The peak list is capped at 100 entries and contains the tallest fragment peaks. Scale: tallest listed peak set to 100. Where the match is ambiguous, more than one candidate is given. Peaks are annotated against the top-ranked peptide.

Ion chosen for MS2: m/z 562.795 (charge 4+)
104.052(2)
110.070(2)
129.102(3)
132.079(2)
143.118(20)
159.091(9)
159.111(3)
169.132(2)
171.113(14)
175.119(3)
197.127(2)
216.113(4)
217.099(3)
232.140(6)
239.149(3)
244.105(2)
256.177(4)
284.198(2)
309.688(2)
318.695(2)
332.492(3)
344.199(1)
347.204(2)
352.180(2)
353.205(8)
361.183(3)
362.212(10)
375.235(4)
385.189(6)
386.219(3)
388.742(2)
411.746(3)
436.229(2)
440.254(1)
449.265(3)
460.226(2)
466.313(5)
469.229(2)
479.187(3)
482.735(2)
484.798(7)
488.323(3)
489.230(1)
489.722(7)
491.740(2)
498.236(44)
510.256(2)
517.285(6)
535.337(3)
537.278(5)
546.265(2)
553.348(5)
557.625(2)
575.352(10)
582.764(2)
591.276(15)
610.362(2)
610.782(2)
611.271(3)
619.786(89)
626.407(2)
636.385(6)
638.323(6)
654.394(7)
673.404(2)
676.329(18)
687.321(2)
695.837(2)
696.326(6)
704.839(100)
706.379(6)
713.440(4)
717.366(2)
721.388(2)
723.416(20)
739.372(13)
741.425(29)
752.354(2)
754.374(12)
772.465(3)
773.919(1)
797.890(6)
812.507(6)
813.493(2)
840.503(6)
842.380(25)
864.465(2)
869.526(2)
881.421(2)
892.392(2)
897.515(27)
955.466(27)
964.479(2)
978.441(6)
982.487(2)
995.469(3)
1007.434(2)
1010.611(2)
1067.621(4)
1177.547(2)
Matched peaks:
imm H: 110.07
int. GI-CO: 143.12
imm W: 159.09
int. GI: 171.11
y1: 175.12
y2: 232.14
b2-NH3: 239.15
b2: 256.18
b6-H2O^2: 318.70
y8^3: 332.49
y3: 361.18
b7-H2O^2: 362.21
y6^2: 385.19
b8-H2O^2: 411.75
b9-H2O^2: 440.25
b9^2: 449.27
b4: 466.31
int. PEHD: 479.19
y8-H2O^2: 489.23
y8-NH3^2: 489.72
y8^2: 498.24
y4: 517.29
b5-H2O: 535.34
b5: 553.35
y9-NH3^2: 582.76
y9^2: 591.28
y10-H2O^2: 610.78
y10-NH3^2: 611.27
y10^2: 619.79
b6-H2O: 636.39
b6: 654.39
y11^2: 676.33
y12-H2O^2: 695.84
y12-NH3^2: 696.33
y12^2: 704.84
b7-H2O: 723.42
b7: 741.43
y13^2: 754.37
y14^2: 797.89
a9: 869.53
b9: 897.52
y8-NH3: 978.44
y8: 995.47
b11: 1067.62
ID: VRPLSTSVGIGWPEHDREGR (confidence 99%)
Chemical formula: C97H154N32O30
Calculated monoisotopic mass: 2247.1509 Da
Intensity explained: 71%
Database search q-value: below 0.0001
Species: Akkermansia muciniphila
Observed mass: 2247.151 Da

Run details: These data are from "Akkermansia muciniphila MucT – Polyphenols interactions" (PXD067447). The sample was prepared from Akkermansia muciniphila ATCC BAA-835. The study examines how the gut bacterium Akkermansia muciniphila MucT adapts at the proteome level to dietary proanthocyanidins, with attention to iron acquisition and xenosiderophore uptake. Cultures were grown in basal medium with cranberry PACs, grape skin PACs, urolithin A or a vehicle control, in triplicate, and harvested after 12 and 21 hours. Experimental condition: strain: MucT (ATCC BAA-835); material: cells; medium: basal medium; treatment: vehicle control; time: 12 h. Protein digestion was performed with trypsin. MS instrument: Orbitrap Exploris 480 | fragmentation: HCD.